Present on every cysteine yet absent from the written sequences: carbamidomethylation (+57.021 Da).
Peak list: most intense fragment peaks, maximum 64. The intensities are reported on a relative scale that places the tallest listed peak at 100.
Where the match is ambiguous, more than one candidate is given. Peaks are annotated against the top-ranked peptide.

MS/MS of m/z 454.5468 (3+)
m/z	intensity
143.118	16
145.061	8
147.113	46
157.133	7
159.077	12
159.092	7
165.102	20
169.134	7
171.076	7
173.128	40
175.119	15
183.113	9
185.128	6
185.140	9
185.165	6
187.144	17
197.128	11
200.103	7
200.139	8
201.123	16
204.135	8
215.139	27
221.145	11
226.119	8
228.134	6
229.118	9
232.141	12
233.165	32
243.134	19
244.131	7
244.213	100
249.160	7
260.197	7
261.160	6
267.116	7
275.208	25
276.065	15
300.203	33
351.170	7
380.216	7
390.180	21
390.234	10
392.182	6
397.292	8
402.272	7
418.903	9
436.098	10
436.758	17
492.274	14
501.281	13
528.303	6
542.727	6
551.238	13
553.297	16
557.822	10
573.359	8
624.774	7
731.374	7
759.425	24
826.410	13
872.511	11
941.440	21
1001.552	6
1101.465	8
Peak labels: {"147.11": "y1 +K", "275.21": "y2 +K", "390.23": "y3 +D", "553.30": "y4 +Y", "826.41": "y6 +CL", "941.44": "y7 +D", "1101.47": "y8 +C", "551.24": "y8^2", "624.77": "y9^2 +F", "261.16": "b2 +IF", "542.73": "y8-17^2", "233.17": "a2", "392.18": "int. LYD", "436.10": "int. CDC"}
Sequence: IFCDCLYDKK (prob. 99%)
Modifications: only the fixed ones | Calculated monoisotopic mass: 1360.6155 Da | Error: +2.2 ppm | Intensity explained: 24% | Bonds covered: 8 of 9 | Precursor neutral mass: 1360.619 Da | Order not shown by the fragments: C5-L6

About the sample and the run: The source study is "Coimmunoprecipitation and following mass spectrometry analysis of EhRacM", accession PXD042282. Sample origin: Entamoeba histolytica HM-1:IMSS. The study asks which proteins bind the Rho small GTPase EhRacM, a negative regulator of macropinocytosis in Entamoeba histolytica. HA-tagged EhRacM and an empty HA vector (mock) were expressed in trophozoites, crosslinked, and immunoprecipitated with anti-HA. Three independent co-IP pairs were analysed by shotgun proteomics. Recorded for this sample: strain: HM-1:IMSS; material: trophozoites; genotype: empty vector (pEhEx-HA mock); treatment: DSP crosslinking; medium: BIS medium; extract: anti-HA co-immunoprecipitation eluate. Digestion protease: trypsin. The peptides were measured on Orbitrap Fusion Lumos.